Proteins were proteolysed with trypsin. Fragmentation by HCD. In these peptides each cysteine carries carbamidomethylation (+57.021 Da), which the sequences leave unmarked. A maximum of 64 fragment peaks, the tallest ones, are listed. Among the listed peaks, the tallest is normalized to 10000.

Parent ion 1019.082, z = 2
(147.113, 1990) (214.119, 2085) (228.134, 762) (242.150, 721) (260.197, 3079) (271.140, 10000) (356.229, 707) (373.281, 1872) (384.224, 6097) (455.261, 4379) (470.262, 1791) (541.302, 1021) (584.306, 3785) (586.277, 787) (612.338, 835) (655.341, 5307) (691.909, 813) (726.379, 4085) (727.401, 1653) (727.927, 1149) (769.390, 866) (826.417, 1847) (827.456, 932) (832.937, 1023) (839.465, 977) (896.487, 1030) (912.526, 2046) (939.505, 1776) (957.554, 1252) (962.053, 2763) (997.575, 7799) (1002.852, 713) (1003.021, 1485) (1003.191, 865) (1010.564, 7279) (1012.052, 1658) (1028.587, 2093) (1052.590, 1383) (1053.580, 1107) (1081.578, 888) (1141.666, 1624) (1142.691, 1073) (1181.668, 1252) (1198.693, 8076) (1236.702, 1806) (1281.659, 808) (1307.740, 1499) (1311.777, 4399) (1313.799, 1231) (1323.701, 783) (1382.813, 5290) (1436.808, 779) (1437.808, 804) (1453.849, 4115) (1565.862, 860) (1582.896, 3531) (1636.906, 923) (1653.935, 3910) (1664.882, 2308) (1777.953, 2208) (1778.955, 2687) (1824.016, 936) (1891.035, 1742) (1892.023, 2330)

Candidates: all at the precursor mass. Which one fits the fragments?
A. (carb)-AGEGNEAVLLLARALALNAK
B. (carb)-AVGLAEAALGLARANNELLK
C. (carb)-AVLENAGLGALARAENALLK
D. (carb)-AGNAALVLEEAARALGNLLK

B, (carb)-AVGLAEAALGLARANNELLK. Count the b and y ions that match: 3 for A, 31 for B, 13 for C and 9 for D.

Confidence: 99%
Fragment matches: 147.113 is y1, 214.119 is b2, 242.150 is int(GLA), 260.197 is y2, 271.140 is b3, 356.229 is a4, 373.281 is y3, 384.224 is b4, 455.261 is b5, 470.262 is int(NELL), 584.306 is b6, 655.341 is b7, 691.909 is y13^2, 726.379 is b8, 832.937 is b17^2, 839.465 is b9, 896.487 is b10, 912.526 is y18^2, 957.554 is y8, 962.053 is y19^2, 1010.564 is precursor-NH3^2, 1028.587 is y9, 1141.666 is y10, 1181.668 is y11-NH3, 1198.693 is y11, 1236.702 is b13, 1307.740 is b14, 1311.777 is y12, 1382.813 is y13, 1436.808 is y14-NH3, 1437.808 is y14-NH3 M+1, 1453.849 is y14, 1565.862 is y15-NH3, 1582.896 is y15, 1636.906 is y16-NH3, 1653.935 is y16, 1664.882 is b17, 1777.953 is b18, 1778.955 is b18 M+1, 1824.016 is y18, 1891.035 is b19, 1892.023 is b19 M+1